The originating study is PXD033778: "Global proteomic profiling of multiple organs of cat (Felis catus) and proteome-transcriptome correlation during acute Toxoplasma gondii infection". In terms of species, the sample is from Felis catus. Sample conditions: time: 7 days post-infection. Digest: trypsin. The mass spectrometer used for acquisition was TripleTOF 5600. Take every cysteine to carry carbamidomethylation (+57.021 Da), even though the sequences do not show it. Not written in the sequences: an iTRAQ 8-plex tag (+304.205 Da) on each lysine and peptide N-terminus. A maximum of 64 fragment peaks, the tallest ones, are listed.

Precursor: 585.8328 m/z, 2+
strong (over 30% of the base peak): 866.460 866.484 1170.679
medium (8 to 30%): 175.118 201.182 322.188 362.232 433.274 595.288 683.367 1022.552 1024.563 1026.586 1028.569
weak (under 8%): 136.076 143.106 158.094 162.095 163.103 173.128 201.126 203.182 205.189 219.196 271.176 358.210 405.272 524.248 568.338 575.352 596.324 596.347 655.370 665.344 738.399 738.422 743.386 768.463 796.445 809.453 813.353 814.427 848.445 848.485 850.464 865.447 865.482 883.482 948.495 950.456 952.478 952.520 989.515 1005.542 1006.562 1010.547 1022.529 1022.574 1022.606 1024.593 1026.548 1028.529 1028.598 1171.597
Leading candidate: GAYSLSIR [90%]
Explained intensity: 41%
Backbone bonds with an ion: 7 of 7
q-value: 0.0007
Measured neutral mass: 1169.651 Da
Order taken from the database: none
Assignments:
* 136.076 = imm(Y)
* 158.094 = y1-NH3
* 175.118 = y1
* 271.176 = y2-NH3
* 358.210 = y3-NH3
* 362.232 = b1
* 405.272 = a2
* 433.274 = b2
* 568.338 = a3
* 575.352 = y5
* 596.324 = b3
* 655.370 = a4
* 665.344 = b4-H2O
* 683.367 = b4
* 738.422 = y6
* 796.445 = b5
* 809.453 = y7
* 865.482 = b6-H2O
* 883.482 = b6
* 1170.679 = prec